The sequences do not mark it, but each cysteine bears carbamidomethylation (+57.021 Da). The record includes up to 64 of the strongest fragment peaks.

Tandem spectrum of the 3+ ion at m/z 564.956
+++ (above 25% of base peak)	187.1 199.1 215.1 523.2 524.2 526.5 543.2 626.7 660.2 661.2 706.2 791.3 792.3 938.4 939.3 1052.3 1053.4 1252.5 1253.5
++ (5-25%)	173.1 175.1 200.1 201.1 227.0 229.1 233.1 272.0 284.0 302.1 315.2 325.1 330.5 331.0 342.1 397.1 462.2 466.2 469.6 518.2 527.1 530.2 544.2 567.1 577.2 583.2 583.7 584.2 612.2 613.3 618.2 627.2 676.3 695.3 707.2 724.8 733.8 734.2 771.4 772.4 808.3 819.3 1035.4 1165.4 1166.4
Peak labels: 175.1 (y1 +R) | 466.2 (y4 +GSF) | 523.2 (y5 +G) | 660.2 (y6 +H) | 330.5 (y6++) | 791.3 (y7 +M) | 938.4 (y8 +F) | 469.6 (y8++) | 1052.3 (y9 +N) | 1165.4 (y10 +L) | 583.7 (y10++) | 1252.5 (y11 +S) | 626.7 (y11++) | 676.3 (y12++ +V) | 734.2 (y13++ +D) | 227.0 (b2 +IL) | 342.1 (b3 +D) | 1035.4 (y9-NH3) | 199.1 (a2) | 527.1 (y9++ or y14+++) | 524.2 (y5 M+1) | 661.2 (y6 M+1) | 792.3 (y7 M+1) | 939.3 (y8 M+1) | 1053.4 (y9 M+1) | 1166.4 (y10 M+1) | 1253.5 (y11 M+1)
Best match: ILDVSLNFMHGGSFR (confident, 99%)
Modifications: none
Chemical formula: C76H117N21O21S
Explained intensity: 60%
Species: Trichodesmium erythraeum
Neutral mass: 1691.846 Da
Order not shown by the fragments: G12-F14

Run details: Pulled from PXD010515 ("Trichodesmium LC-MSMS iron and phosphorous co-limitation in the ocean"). Sample source (organism): Trichodesmium erythraeum IMS101. Conditions of this sample: strain: IMS101. Peptides were produced with trypsin as the protease. The mass spectrometer was Orbitrap Fusion. The fragment scans are low resolution (about ±0.5 m/z).